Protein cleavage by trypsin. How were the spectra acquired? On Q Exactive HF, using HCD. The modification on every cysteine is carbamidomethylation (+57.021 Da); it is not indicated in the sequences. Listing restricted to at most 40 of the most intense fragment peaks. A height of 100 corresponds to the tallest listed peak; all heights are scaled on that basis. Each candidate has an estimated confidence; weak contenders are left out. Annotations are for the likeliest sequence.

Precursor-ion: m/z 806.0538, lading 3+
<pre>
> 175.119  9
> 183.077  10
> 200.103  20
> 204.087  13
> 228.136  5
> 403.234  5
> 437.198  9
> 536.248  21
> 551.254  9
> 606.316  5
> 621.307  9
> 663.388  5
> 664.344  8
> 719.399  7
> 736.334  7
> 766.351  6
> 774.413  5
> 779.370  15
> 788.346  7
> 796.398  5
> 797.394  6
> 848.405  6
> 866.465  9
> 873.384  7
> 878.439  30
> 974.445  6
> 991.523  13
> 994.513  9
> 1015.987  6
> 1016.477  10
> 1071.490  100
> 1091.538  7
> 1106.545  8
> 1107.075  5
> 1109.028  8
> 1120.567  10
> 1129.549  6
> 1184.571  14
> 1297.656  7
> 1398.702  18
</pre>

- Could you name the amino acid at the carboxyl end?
  Arginine (R).

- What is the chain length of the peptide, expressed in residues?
  It contains 21 residues.

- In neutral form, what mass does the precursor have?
  In daltons, 2415.140, from (m/z − 1.00728) × 3.

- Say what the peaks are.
  y1 +R: 175.119
y5: 621.307
y6 +D: 736.334
y7 +H: 873.384
y7^2: 437.198
y8 +T: 974.445
y9 +P: 1071.490
y9^2: 536.248
y10 +I: 1184.571
y11 +L: 1297.656
y12 +T: 1398.702
y18^2: 1015.987
y19^2 +W: 1109.028
b2 +AQ: 200.103
b2-17: 183.077
internal QV: 228.136

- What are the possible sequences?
  #1 AQWGSNM(+15.99)QVTLIPTHDSEVMR, confident

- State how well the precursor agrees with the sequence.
  The theoretical value, m/z 806.0510, yields a relative error of +3.5 ppm.

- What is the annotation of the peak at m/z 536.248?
  mz=536.248; ion=y9^2; description=the last 9 residues (PTHDSEVMR), charge 2+

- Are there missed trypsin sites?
  Zero.